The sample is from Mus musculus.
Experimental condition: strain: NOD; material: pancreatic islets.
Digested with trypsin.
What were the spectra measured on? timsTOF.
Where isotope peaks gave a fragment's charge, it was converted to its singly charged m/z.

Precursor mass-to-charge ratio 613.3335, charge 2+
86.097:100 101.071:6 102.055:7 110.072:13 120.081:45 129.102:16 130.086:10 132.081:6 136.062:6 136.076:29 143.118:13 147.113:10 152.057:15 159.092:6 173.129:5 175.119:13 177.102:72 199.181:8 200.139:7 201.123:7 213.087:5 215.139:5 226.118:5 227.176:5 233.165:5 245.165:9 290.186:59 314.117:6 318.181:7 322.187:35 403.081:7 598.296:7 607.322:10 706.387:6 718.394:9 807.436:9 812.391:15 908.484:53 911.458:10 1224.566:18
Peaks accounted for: {"175.119": "y1", "322.187": "y2", "607.322": "y5", "706.387": "y6", "807.436": "y7", "908.484": "y8", "318.181": "b2", "177.102": "a1", "290.186": "a2", "173.129": "TV-CO internal", "201.123": "TV internal", "215.139": "IT internal", "86.097": "L/I immonium", "120.081": "F immonium"}
Candidates, best first:
1. [Carbamidomethyl]-FITTVGIDFR [favoured, 70%]